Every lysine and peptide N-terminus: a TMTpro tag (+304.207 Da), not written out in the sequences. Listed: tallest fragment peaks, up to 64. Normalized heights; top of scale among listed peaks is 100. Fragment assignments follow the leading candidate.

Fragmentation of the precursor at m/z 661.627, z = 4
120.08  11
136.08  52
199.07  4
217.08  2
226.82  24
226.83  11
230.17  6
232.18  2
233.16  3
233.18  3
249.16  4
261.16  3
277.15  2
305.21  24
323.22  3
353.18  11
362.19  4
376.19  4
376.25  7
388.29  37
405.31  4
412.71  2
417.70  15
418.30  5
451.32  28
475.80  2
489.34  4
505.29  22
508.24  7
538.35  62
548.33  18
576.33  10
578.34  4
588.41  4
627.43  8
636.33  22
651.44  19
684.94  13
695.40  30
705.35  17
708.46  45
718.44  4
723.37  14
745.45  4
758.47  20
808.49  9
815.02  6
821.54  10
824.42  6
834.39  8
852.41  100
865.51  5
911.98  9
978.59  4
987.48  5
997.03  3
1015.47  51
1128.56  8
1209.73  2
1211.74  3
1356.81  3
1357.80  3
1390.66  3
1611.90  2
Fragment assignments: 451.32 is y1+ +K; 538.35 is y2+ +S; 651.44 is y3+ +L; 708.46 is y4+ +G; 821.54 is y5+ +L; 627.43 is y6++ +K; 684.94 is y7++ +D; 758.47 is y8++ +F; 815.02 is y9++ +L; 376.25 is b1+ +A; 505.29 is b2+ +E; 636.33 is b3+ +M; 723.37 is b4+ +S; 852.41 is b5+ +E; 1015.47 is b6+ +Y; 1128.56 is b7+ +L; 1390.66 is b9+ +FD; 911.98 is b10++ +K; 997.03 is b12++ +LG; 705.35 is b4-H2O+; 834.39 is b5-H2O+; 824.42 is a5+; 987.48 is a6+; 199.07 is int. SE-H2O; 217.08 is int. SE; 233.16 is int. LF-CO; 249.16 is int. YL-CO; 261.16 is int. LF; 277.15 is int. YL; 376.19 is int. LFD; 548.33 is int. DK; 695.40 is int. FDK; 718.44 is int. DKLG; 808.49 is int. LFDK; 120.08 is Imm-F; 136.08 is Imm-Y; 305.21 is tag ion
Best match: AEMSEYLFDKLGLSK, 0.99
Molecular formula: C102[13C]21H198N20[15N]6O34S; Monoisotopic mass: 2642.4811 Da; Intensity explained: 78%; Bonds covered: 14 of 14; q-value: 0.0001; Measured neutral mass: 2642.479 Da; Order not shown by the fragments: none

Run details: Proteins were proteolysed with trypsin. Data acquired on Orbitrap Fusion Lumos.